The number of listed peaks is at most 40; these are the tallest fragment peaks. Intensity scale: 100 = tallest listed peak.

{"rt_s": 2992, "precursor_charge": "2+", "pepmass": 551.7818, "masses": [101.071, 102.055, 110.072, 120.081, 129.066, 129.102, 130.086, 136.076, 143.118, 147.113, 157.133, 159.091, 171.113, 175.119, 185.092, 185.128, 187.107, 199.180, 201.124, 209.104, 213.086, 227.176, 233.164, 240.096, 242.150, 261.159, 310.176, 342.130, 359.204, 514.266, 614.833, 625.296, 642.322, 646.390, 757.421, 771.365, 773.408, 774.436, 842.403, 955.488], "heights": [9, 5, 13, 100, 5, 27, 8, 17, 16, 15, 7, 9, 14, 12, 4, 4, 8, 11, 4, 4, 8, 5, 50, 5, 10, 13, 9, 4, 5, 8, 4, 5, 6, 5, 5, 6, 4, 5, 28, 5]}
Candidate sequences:
- FLAEQGFYK 99%
Modified residues: none | Monoisotopic mass: 1101.5495 Da | Error: -0.4 ppm | Explained intensity: 67% | Backbone bonds with an ion: 7 of 8 | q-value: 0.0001 | Residues the ladder does not order: G6-F7
Peak identities: y1 = 147.11; y2 = 310.18; y4 = 514.27; y5 = 642.32; y6 = 771.37; y7 = 842.40; y8 = 955.49; b2 = 261.16; y1-H2O = 129.10; y1-NH3 = 130.09; y5-NH3 = 625.30; a2 = 233.16; internal LA-CO = 157.13; internal LA = 185.13; imm. Q = 101.07; imm. E = 102.06; imm. F = 120.08; imm. Y = 136.08

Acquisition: Sample origin: Drosophila melanogaster. Cleavage enzyme: trypsin. Peptides were fragmented with HCD and the spectra were recorded on Q Exactive.